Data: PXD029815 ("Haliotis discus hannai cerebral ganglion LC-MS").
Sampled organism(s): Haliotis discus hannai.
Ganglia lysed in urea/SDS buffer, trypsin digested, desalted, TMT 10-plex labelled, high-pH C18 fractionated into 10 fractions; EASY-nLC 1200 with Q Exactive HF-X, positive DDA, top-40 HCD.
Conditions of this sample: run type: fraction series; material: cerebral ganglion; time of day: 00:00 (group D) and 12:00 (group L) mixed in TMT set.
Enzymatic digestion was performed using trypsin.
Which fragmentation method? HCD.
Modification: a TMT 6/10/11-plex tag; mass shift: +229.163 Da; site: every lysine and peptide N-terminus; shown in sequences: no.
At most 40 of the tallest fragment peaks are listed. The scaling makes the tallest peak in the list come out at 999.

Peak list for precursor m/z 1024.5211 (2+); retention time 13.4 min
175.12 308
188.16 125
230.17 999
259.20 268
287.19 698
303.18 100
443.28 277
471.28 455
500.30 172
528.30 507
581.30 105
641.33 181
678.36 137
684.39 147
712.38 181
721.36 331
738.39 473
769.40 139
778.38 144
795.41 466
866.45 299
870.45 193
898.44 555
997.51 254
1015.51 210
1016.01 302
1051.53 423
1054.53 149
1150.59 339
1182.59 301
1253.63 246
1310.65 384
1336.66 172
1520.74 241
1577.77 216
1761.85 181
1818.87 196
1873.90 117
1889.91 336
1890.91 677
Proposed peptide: GPSGPSGEVGQAGPPGP[+15.9949]AGAR
Chance of being right: 0.55
Precursor neutral mass: 2047.028 Da
Interpreted peaks:
175.12 308 y1
188.16 125 ?
230.17 999 tag ion
259.20 268 a1
287.19 698 b1
303.18 100 y3
443.28 277 a3
471.28 455 b3
500.30 172 a4
528.30 507 b4
581.30 105 ?
641.33 181 y7
678.36 137 ?
684.39 147 a6
712.38 181 b6
721.36 331 y8-17
738.39 473 y8
769.40 139 b7
778.38 144 y9-17
795.41 466 y9
866.45 299 y10
870.45 193 a8
898.44 555 b8
997.51 254 b9
1015.51 210 precursor-18^2+
1016.01 302 precursor-17^2+
1051.53 423 y12
1054.53 149 b10
1150.59 339 y13
1182.59 301 b11
1253.63 246 b12
1310.65 384 b13
1336.66 172 y15
1520.74 241 y17
1577.77 216 y18
1761.85 181 y20
1818.87 196 ?
1873.90 117 ?
1889.91 336 ?
1890.91 677 ?